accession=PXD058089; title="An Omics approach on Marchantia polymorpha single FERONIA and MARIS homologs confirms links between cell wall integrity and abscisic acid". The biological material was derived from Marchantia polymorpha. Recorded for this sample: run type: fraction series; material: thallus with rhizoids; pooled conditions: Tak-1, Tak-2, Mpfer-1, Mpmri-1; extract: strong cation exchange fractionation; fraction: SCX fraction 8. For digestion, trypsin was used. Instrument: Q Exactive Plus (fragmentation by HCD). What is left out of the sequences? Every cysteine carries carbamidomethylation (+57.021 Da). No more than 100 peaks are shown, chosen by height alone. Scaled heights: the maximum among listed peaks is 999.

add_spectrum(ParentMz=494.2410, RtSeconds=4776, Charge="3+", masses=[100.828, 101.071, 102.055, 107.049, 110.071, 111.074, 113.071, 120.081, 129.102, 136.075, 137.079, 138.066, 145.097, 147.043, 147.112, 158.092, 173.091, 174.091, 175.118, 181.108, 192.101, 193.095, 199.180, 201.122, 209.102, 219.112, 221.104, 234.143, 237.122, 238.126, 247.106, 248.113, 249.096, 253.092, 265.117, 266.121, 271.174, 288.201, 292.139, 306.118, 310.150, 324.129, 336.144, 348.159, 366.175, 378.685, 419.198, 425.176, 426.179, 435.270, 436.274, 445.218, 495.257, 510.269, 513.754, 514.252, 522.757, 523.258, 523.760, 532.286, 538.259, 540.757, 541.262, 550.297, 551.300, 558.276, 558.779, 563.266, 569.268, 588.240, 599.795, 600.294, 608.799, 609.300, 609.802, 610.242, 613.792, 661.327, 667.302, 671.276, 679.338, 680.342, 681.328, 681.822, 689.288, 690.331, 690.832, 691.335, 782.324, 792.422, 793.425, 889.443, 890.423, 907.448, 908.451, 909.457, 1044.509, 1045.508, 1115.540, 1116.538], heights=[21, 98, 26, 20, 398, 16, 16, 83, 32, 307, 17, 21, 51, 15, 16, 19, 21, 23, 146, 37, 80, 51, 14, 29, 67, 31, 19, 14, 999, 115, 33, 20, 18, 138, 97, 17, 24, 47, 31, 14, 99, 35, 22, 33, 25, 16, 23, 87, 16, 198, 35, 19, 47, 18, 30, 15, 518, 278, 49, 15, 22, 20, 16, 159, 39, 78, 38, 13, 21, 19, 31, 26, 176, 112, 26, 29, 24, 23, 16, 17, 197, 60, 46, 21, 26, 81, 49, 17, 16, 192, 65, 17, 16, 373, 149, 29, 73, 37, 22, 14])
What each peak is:
ion	m/z
y_1	175.118
y_2	288.201
y_3	435.270
y_4	550.297
y_5	679.338
y_6	792.422
y_7	907.448
y_8	1044.509
y_8++	522.757
y_9	1115.540
y_9++	558.276
y_10++	608.799
y_11++	690.331
b_2	265.117
b_6	689.288
y_1-NH3	158.092
y_2-NH3	271.174
y_4-H2O	532.286
y_5-H2O	661.327
y_7-H2O	889.443
y_7-NH3	890.423
y_7-H2O++	445.218
y_8-H2O++	513.754
y_10-H2O++	599.795
y_11-H2O++	681.328
b_2-H2O	247.106
b_6-H2O	671.276
b_6-H2O++	336.144
a_2	237.122
internal TA-CO	145.097
internal TA	173.091
internal AH-CO	181.108
internal AH	209.102
internal HD	253.092
internal TAH-H2O	292.139
internal TAH	310.150
internal AHD	324.129
internal HDI	366.175
internal TAHD	425.176
imm E	102.055
imm H	110.071
imm F	120.081
imm Y	136.075
imm H isotope	111.074
imm Y isotope	137.079
a_2 isotope	238.126
b_2 isotope	266.121
internal TAHD isotope	426.179
y_3 isotope	436.274
y_8-H2O++ isotope	514.252
y_8++ isotope	523.258
y_8++ 2nd isotope	523.760
y_4 isotope	551.300
y_9++ isotope	558.779
y_10-H2O++ isotope	600.294
y_10++ isotope	609.300
y_10++ 2nd isotope	609.802
y_5 isotope	680.342
y_11++ isotope	690.832
y_11++ 2nd isotope	691.335
y_6 isotope	793.425
y_7 isotope	908.451
y_7 2nd isotope	909.457
y_8 isotope	1045.508
y_9 isotope	1116.538
Shortlist:
1. TYTAHDIEDFLR - 99%
Modified residues: none
Elemental formula: C66H97N17O22
Monoisotopic mass: 1479.6994 Da
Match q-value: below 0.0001
Observed mass: 1479.701 Da
Residues the ladder does not order: none